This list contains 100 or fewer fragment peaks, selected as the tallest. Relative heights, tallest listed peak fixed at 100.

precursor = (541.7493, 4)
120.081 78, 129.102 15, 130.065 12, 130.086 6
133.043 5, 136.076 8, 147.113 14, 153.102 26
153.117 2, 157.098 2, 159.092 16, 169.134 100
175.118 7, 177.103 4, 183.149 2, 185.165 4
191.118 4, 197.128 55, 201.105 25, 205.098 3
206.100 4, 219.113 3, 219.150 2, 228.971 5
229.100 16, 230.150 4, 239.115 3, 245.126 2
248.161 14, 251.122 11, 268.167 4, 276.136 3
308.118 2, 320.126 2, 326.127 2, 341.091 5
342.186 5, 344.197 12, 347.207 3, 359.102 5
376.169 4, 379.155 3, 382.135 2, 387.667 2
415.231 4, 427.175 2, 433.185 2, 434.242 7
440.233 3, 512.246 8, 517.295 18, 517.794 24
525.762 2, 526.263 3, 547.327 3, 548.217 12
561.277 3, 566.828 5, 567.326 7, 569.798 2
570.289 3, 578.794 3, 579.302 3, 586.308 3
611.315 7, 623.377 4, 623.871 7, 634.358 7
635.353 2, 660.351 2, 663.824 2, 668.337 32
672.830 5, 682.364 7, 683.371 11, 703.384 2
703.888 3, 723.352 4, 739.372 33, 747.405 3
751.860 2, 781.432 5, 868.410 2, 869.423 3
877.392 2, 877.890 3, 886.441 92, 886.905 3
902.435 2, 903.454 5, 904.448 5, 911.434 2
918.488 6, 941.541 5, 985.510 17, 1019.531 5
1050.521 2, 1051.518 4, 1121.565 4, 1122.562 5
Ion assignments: y1 at 147.113 | y2 at 248.161 | y3 at 434.242 | y4 at 547.327 | y5 at 634.358 | y6 at 781.432 | y7 at 918.488 | y8 at 1019.531 | y9(2+) at 578.794 | y11(2+) at 672.830 | y12(2+) at 723.352 | y13(2+) at 751.860 | b2 at 229.100 | b3 at 376.169 | b4 at 433.185 | b5 at 548.217 | y1-H2O at 129.102 | y1-NH3 at 130.086 | y2-H2O at 230.150 | y9-H2O(2+) at 569.798 | y9-NH3(2+) at 570.289 | y11-H2O(2+) at 663.824 | a2 at 201.105 | int. FGD at 320.126 | int. GMH at 326.127 | int. TGMH at 427.175 | imm F at 120.081 | imm W at 159.092
Hits:
#1 PMFGDNGTGMHTHFSLWTK, probability 99%
Modified residues: none
Theoretical neutral mass: 2162.9666 Da
Precursor error: +0.7 ppm
Matched intensity: 29%
Backbone bonds with an ion: 16 of 18
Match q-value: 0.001

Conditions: The sample: organism: Metallosphaera javensis; material: whole cells; treatment: none (host monoculture). The protein sample was treated with trypsin for digestion. Acquired on Orbitrap Exploris 480 with HCD.